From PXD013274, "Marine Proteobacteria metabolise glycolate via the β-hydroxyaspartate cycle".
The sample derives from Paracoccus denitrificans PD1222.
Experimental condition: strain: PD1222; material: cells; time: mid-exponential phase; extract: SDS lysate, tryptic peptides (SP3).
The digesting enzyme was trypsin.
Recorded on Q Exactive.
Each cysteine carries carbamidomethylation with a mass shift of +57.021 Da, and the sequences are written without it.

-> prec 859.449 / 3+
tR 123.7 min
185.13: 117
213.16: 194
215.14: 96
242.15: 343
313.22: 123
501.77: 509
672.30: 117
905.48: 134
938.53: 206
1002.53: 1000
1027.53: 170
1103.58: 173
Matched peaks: 905.48: y8, 1002.53: y9, 501.77: y9^2, 1103.58: y10, 185.13: b2, 242.15: b3, 1027.53: b10, 313.22: y3-18, 938.53: y9-64, 215.14: internal LT, 672.30: internal PQM[+15.9949]VEA
Sequences that fit:
1. ALGVEDSLIEFEGLTPQM[+15.9949]VEALAK [0.90]
Modifications: oxidation on M18; Chemical formula: C114H186N26O39S; Calculated monoisotopic mass: 2575.3091 Da; Matched intensity: 94%; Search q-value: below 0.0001; Taxon: Paracoccus denitrificans; Observed mass: 2575.325 Da; Order not fixed by the main ion series: A1-L2, V4-E10, F11-L14, Q17-K24